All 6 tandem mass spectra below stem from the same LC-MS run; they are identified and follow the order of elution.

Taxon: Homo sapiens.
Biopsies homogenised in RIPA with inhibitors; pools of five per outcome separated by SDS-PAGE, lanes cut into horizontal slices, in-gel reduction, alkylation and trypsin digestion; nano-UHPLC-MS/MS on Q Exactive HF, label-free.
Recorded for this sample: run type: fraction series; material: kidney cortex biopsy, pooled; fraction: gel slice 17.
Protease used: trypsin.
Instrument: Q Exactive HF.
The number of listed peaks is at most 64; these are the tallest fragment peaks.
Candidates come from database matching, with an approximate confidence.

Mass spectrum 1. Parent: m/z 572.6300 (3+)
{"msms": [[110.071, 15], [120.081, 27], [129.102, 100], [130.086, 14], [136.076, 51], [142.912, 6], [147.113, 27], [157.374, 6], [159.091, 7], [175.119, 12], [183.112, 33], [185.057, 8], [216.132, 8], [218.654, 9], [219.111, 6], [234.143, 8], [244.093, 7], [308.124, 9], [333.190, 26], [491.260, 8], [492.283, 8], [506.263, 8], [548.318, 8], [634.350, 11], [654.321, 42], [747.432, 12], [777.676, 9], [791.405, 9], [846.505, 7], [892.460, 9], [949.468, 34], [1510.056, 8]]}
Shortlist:
1) KAFSGYLGTDQSKWK - confident
Formula: C79H118N20O23
Precursor mass error: +0.2 ppm
Explained intensity: 77%
Organism: Homo sapiens
Assignments:
imm F: 120.081
y1-H2O: 129.102
y1-NH3: 130.086
imm Y: 136.076
y1: 147.113
imm W: 159.091
b2-NH3: 183.112
int. SK: 216.132
int. AF: 219.111
int. DQ: 244.093
int. SGY: 308.124
y2: 333.190
b5: 491.260
y4: 548.318
b6: 654.321
y6: 791.405
y7: 892.460
y8: 949.468

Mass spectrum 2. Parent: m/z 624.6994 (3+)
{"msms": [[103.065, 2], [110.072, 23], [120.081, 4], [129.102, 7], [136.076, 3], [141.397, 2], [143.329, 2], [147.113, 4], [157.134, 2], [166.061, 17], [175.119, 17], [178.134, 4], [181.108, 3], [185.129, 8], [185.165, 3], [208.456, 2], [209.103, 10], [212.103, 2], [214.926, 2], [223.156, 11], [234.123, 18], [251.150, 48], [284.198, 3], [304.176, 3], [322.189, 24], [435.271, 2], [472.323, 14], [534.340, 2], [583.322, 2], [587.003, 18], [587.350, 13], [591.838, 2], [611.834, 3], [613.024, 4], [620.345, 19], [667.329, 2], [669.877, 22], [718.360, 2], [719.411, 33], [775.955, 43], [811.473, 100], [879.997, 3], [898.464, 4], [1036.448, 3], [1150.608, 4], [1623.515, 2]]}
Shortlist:
1) LHALVVGPGLGRDDALLR - confident
Formula: C83H142N26O23
Precursor mass error: +1.2 ppm
Explained intensity: 83%
Organism: Homo sapiens
Assignments:
imm H: 110.072
int. AL-CO: 157.134
y1: 175.119
int. HA-CO: 181.108
int. AL: 185.129
int. HA: 209.103
int. GPG: 212.103
a2: 223.156
b2: 251.150
int. ALV: 284.198
b3-H2O: 304.176
b3: 322.189
b4: 435.271
y4: 472.323
b5: 534.340
y11-NH3²⁺: 583.322
y17³⁺: 587.003
y5: 587.350
y11²⁺: 591.838
y12-NH3²⁺: 611.834
y12²⁺: 620.345
y13²⁺: 669.877
y14²⁺: 719.411
y15²⁺: 775.955
y16²⁺: 811.473
y17²⁺: 879.997
y8-NH3: 898.464

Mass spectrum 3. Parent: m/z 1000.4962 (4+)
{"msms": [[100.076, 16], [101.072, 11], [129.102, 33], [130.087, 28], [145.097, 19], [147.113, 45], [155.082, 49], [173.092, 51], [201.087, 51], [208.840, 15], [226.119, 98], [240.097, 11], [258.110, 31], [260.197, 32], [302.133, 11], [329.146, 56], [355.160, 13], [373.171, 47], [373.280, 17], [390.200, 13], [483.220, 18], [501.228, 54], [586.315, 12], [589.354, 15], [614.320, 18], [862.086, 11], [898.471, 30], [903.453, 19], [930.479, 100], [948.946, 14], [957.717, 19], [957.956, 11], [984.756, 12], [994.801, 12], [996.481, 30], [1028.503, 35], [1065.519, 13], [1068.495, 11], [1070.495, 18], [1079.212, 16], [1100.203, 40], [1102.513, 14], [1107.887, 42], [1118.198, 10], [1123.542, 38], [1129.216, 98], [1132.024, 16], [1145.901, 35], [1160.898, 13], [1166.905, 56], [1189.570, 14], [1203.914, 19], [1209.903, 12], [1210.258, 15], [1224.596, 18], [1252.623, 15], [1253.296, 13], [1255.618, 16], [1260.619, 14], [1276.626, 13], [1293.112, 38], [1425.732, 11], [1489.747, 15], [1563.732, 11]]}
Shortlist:
1) ATAEQISSQTGNKVHAIQC[Carbamidomethyl]DVRDPDM[Oxidation]VQNTVSELIK - fairly confident
Formula: C165H276N50O61S2
Precursor mass error: +2.1 ppm
Explained intensity: 70%
Organism: Homo sapiens
Assignments:
imm Q: 101.072
y1-H2O: 129.102
y1-NH3: 130.087
a2: 145.097
y1: 147.113
b2-H2O: 155.082
b2: 173.092
int. AE: 201.087
b3-H2O: 226.119
int. EQ-H2O: 240.097
int. EQ: 258.110
y2: 260.197
int. TAE: 302.133
int. AEQ: 329.146
b4-H2O: 355.160
b4: 373.171
y3: 373.280
b5-H2O: 483.220
b5: 501.228
a6: 586.315
y5: 589.354
b6: 614.320
y22³⁺: 862.086
y16²⁺: 930.479
y27³⁺: 1028.503
b20²⁺: 1070.495
y29³⁺: 1100.203
y19-NH3²⁺: 1123.542
y30³⁺: 1129.216
y19²⁺: 1132.024
y31³⁺: 1166.905
b22-NH3²⁺: 1189.570
y33³⁺: 1252.623
b23²⁺: 1255.618
y13: 1489.747

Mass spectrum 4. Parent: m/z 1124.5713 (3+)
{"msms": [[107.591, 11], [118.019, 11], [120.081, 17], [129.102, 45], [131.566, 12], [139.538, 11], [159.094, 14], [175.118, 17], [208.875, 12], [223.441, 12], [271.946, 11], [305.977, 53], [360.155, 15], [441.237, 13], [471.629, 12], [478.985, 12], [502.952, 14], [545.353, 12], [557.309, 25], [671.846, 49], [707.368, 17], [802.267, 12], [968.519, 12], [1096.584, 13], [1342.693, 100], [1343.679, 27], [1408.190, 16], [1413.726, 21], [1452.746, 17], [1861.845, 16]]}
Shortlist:
1) KLEWPLTEVAEGVFETEAPGGYKFYLQNR - fairly confident
Formula: C157H231N37O46
Precursor mass error: +1.4 ppm
Explained intensity: 51%
Organism: Homo sapiens
Assignments:
imm F: 120.081
imm W: 159.094
y1: 175.118
b4: 557.309
y11²⁺: 671.846
y12²⁺: 707.368
y7: 968.519
b9: 1096.584
y11: 1342.693
y25²⁺: 1408.190
y12: 1413.726
b13: 1452.746

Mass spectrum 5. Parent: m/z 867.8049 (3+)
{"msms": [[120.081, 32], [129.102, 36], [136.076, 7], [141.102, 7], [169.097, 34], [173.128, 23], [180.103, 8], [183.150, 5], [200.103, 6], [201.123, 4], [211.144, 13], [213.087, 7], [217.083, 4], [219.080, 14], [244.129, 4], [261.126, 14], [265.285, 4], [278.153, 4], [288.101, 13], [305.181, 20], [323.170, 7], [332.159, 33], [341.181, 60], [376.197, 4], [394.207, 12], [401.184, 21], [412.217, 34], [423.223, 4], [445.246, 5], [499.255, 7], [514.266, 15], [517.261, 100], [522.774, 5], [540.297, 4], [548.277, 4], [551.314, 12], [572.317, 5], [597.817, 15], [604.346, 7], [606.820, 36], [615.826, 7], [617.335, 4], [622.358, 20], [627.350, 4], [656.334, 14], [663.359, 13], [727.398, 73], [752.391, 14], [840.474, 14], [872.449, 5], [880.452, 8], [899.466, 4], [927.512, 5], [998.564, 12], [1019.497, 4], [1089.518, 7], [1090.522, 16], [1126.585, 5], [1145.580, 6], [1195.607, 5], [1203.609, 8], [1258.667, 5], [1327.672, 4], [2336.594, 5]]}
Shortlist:
1) QAAQKLEQFVSILM[Oxidation]ASIPLPDKAS - confident
Formula: C116H193N29O36S
Precursor mass error: +1.7 ppm
Explained intensity: 67%
Organism: Homo sapiens
Assignments:
imm F: 120.081
int. SI-CO: 173.128
int. IP-CO: 183.150
b2: 200.103
int. SI: 201.123
int. IP: 211.144
int. PD: 213.087
int. M[Oxidation]A: 219.080
int. DK: 244.129
int. LM[Oxidation]: 261.126
y3: 305.181
int. PDK: 341.181
int. PDKA: 412.217
int. PLPD: 423.223
int. ILM[Oxidation]A: 445.246
y5-H2O: 499.255
b9-NH3²⁺: 514.266
y5: 517.261
b9²⁺: 522.774
int. PLPDK: 551.314
b10²⁺: 572.317
b11-H2O²⁺: 606.820
b11²⁺: 615.826
b6-H2O: 622.358
b12-H2O²⁺: 663.359
y7: 727.398
b7-NH3: 752.391
y8: 840.474
b16-H2O²⁺: 872.449
b8-NH3: 880.452
y9: 927.512
y10: 998.564
b10-NH3: 1126.585
y11: 1145.580
y12: 1258.667

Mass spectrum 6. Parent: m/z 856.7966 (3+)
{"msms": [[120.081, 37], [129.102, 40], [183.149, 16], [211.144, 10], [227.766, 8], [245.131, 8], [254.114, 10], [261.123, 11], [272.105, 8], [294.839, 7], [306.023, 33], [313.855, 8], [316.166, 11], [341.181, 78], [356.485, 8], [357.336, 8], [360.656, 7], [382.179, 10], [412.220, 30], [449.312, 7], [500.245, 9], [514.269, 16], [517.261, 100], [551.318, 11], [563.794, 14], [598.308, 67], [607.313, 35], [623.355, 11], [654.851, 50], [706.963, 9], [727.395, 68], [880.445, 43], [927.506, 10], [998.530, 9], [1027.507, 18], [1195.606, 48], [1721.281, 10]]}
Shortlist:
1) [Gln->pyro-Glu]-QAAQKLEQFVSILMASIPLPDKAS - fairly confident
Formula: C116H190N28O35S
Precursor mass error: +0.4 ppm
Explained intensity: 80%
Organism: Homo sapiens
Assignments:
imm F: 120.081
int. IP-CO: 183.149
int. IP: 211.144
int. LM: 245.131
b3: 254.114
int. LMA: 316.166
int. PDK: 341.181
b4: 382.179
int. PDKA: 412.220
y5-NH3: 500.245
b9²⁺: 514.269
y5: 517.261
int. PLPDK: 551.318
b10²⁺: 563.794
b11-H2O²⁺: 598.308
b11²⁺: 607.313
b6: 623.355
b12-H2O²⁺: 654.851
y7: 727.395
b8: 880.445
y9: 927.506
b9: 1027.507
b11-H2O: 1195.606